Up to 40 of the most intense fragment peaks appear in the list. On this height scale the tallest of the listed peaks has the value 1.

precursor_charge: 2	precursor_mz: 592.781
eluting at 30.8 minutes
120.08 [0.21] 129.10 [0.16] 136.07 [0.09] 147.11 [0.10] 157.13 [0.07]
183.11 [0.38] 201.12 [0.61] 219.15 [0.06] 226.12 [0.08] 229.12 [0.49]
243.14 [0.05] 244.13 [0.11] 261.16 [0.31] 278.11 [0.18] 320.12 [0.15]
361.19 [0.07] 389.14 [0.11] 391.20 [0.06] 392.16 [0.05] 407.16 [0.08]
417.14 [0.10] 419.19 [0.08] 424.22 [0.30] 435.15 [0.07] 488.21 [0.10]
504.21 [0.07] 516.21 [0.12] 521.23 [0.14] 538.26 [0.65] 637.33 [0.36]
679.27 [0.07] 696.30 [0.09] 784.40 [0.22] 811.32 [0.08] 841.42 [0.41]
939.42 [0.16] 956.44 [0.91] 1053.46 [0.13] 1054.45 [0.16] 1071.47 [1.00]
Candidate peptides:
* IDN[Deamidated]GFVNYNK, probability 0.99
PTMs: deamidation on N3 | Formula: C53H77N13O18 | Cleavages seen: 9 of 9 | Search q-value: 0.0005 | From protein: AsmA family protein (Fjoh_1548, A5FJN3) | Species: Flavobacterium johnsoniae | Order not shown by the fragments: none
Fragment matches: 120.08 is Imm-F; 129.10 is y1-H2O+; 136.07 is Imm-Y; 147.11 is y1+; 201.12 is a2+; 229.12 is b2+; 243.14 is y2-H2O+; 244.13 is y2-NH3+; 261.16 is y2+; 278.11 is NY internal; 320.12 is N[Deamidated]GF internal; 361.19 is FVN internal; 392.16 is NYN internal; 419.19 is N[Deamidated]GFV internal; 424.22 is y3+; 435.15 is DN[Deamidated]GF internal; 521.23 is y4-NH3+; 538.26 is y4+; 637.33 is y5+; 784.40 is y6+; 841.42 is y7+; 939.42 is y8-NH3+; 956.44 is y8+; 1053.46 is y9-H2O+; 1054.45 is y9-NH3+; 1071.47 is y9+

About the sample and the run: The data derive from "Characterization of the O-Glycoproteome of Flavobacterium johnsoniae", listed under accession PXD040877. Sampled organism(s): Flavobacterium johnsoniae UW101. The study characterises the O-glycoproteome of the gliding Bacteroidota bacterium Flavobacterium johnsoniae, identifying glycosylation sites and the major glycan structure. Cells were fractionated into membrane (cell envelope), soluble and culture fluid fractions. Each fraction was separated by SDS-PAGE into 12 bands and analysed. Sample conditions: strain: UW101; extract: SDS-PAGE gel bands, trypsin digest. Proteins were cut into peptides with trypsin. The instrument used was Orbitrap Fusion Lumos.